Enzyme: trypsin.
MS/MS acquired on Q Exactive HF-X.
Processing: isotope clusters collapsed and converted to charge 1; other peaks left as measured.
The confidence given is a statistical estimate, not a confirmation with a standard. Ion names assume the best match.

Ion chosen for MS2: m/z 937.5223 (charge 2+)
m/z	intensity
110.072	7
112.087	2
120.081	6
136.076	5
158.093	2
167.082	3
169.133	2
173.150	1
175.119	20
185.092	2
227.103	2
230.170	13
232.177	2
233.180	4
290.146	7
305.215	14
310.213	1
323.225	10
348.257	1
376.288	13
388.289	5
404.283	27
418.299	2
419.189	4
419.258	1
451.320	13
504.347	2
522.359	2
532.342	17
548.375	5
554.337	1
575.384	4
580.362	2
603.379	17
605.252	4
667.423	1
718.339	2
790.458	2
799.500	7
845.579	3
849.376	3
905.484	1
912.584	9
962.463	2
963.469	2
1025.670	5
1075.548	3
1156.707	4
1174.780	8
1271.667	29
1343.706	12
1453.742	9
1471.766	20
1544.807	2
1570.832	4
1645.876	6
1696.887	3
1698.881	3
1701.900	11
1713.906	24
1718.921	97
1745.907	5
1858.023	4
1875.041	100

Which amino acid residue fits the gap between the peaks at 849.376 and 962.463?
The difference is 113.087, which corresponds to leucine or isoleucine (L/I), residue mass 113.084.

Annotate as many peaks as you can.
175.119 y1, 290.146 y2, 419.189 y3, 605.252 y5, 718.339 y6, 849.376 y7, 962.463 y8, 1075.548 y9, 1271.667 y11, 404.283 b1, 532.342 b2, 603.379 b3, 799.500 b5, 912.584 b6, 1025.670 b7, 1156.707 b8, 158.093 y1-NH3, 1453.742 y13-NH3, 376.288 a1, 504.347 a2, 575.384 a3, 310.213 int PVL, 554.337 int PVLLM, 667.423 int PVLLMI, 112.087 imm. R-NH3, 305.215 intact tag

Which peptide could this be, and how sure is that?
[TMTpro]-VQAPVLLMIGEEDR [confident]

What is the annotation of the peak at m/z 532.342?
The identity of the m/z 532.342 peak is b2: the first 2 residues (VQ), charge 1+.

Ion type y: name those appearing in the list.
y1, y2, y3, y5, y6, y7, y8, y9 and y11.

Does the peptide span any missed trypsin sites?
None present.